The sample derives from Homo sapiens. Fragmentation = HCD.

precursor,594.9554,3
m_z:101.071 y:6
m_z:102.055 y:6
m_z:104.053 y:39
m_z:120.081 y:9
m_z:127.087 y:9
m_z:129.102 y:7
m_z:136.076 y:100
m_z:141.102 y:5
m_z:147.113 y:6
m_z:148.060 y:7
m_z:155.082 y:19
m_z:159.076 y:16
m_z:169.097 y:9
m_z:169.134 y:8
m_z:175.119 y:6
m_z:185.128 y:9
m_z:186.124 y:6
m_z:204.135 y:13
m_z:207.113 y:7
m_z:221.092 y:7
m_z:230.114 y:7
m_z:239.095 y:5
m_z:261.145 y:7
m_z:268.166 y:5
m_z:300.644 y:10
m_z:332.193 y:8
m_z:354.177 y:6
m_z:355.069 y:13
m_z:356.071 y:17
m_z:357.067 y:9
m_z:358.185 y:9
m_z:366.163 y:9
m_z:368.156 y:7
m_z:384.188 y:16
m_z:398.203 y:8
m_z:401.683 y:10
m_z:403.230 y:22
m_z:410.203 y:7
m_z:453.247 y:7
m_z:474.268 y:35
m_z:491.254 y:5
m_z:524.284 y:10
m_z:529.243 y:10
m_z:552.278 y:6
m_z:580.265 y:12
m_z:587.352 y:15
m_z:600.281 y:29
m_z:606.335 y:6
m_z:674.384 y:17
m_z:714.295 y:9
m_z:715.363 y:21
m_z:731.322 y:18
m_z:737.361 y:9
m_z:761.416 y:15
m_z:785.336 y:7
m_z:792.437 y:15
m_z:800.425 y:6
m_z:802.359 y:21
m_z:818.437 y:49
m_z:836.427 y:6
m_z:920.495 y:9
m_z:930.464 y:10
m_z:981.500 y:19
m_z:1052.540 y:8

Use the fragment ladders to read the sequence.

The precursor at m/z 594.9554 with charge 3+ has a neutral mass of 1781.844 Da.

For the y series, read from the C-terminus and start from water plus a proton (19.018):
y1 147.113: +128.095 = K
y2 204.135: +57.022 = G
y3 332.193: +128.058 = Q
y4 403.230: +71.037 = A
y5 474.268: +71.038 = A
y6 587.352: +113.084 = L/I
y7 674.384: +87.032 = S
y8 761.416: +87.032 = S
y9 818.437: +57.021 = G
y10 981.500: +163.063 = Y
y11 1052.540: +71.040 = A
MH+ exceeds the last y ion by 730.31, corresponding to a gap of unknown composition

With a proton (1.007) as the starting point, the b ladder from the N-terminus reads:
b 398.203: +397.196 = a gap of unknown composition
b 529.243: +131.040 = M
b 600.281: +71.038 = A
b 731.322: +131.041 = M
b 802.359: +71.037 = A

That gives <397.196>MAMAYGSSLAAQGK; these steps do not settle the rest. Mass does not tell L from I, so L stands for either.

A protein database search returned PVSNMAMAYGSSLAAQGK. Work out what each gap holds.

Gap 397.196 -> PVSN (397.196)
The peptide's calculated mass is 1781.844 Da.

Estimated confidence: firm
Ions assigned: [(101.071, "imm(Q)"), (104.053, "imm(M)"), (129.102, "y1-H2O+"), (136.076, "imm(Y)"), (147.113, "y1+"), (169.134, "a2+"), (185.128, "LA internal"), (186.124, "y2-H2O+"), (204.135, "y2+"), (221.092, "YG internal"), (332.193, "y3+"), (398.203, "b4+"), (403.230, "y4+"), (474.268, "y5+"), (491.254, "y10++"), (529.243, "b5+"), (587.352, "y6+"), (600.281, "b6+"), (674.384, "y7+"), (714.295, "b7-NH3+"), (731.322, "b7+"), (761.416, "y8+"), (785.336, "b8-NH3+"), (800.425, "y9-H2O+"), (802.359, "b8+"), (818.437, "y9+"), (981.500, "y10+"), (1052.540, "y11+")]